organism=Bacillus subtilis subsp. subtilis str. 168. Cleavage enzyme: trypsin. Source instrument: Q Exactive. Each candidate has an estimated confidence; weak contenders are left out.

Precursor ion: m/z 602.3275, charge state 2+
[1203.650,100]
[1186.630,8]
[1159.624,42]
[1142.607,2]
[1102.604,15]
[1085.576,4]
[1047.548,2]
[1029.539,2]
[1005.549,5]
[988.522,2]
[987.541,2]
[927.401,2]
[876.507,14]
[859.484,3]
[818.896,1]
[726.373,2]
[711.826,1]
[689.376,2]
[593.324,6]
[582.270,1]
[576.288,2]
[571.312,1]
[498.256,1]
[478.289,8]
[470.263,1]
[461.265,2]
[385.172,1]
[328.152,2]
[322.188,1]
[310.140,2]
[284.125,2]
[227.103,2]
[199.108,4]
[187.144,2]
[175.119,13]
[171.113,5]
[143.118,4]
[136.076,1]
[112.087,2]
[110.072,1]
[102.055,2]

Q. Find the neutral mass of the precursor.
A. 1202.640 Da, from (m/z − 1.00728) × 2.

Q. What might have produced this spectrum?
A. TPEGLLDFRR, almost certain

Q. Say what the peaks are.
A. 102.055 = immonium E | 112.087 = immonium R-NH3 | 171.113 = a2 | 175.119 = y1 | 199.108 = b2 | 284.125 = internal PEG | 310.140 = b3-H2O | 328.152 = b3 | 385.172 = b4 | 461.265 = y3-NH3 | 470.263 = a5 | 478.289 = y3 | 498.256 = b5 | 576.288 = y4-NH3 | 689.376 = y5-NH3 | 726.373 = b7 | 859.484 = y7-NH3 | 876.507 = y7 | 987.541 = y8-H2O | 988.522 = y8-NH3 | 1005.549 = y8 | 1029.539 = b9 | 1085.576 = y9-NH3 | 1102.604 = y9 | 1203.650 = precursor

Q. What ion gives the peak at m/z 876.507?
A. The identity of the m/z 876.507 peak is y7: the last 7 residues (GLLDFRR), charge 1+.

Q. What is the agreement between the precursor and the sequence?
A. The mass error is -0.3 ppm, as the calculated m/z is 602.3277.

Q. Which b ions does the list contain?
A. b2, b3, b4, b5, b7 and b9.